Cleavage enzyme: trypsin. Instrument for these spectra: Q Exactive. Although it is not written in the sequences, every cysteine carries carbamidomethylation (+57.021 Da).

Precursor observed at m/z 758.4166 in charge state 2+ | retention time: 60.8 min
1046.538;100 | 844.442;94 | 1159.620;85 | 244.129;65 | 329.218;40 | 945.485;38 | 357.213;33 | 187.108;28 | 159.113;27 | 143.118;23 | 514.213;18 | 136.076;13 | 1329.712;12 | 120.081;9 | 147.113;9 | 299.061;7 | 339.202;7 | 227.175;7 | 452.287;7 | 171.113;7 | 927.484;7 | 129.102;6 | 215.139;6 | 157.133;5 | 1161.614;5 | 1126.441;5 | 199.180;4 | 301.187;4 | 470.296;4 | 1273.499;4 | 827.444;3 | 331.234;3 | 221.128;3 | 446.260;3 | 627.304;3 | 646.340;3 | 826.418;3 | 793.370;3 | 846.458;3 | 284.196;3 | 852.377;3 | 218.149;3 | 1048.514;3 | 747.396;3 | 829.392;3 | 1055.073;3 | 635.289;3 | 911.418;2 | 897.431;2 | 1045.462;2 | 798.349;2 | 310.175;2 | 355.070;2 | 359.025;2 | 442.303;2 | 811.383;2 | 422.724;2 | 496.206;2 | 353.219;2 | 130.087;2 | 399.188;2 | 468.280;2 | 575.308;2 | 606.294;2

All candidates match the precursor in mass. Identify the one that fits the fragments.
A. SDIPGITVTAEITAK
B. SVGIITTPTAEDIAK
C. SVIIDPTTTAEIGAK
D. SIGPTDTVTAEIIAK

The peptide is SVGIITTPTAEDIAK (B).

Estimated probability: 99%
Ions assigned: 1046.538: y_10, 844.442: y_8, 1159.620: y_11, 244.129: b_3, 329.218: a_4, 945.485: y_9, 357.213: b_4, 187.108: b_2, 159.113: a_2, 143.118: internal-GI-CO, 514.213: internal-PTAED, 147.113: y_1, 339.202: b_4-H2O, 227.175: internal-II, 452.287: b_5-H2O, 171.113: internal-GI, 927.484: y_9-H2O, 129.102: y_1-H2O, 215.139: internal-IT, 199.180: internal-II-CO, 470.296: b_5, 331.234: y_3, 446.260: y_4, 646.340: y_6, 284.196: internal-GII, 218.149: y_2, 442.303: a_5, 422.724: y_8++, 130.087: y_1-NH3, 399.188: internal-PTAE, 575.308: y_5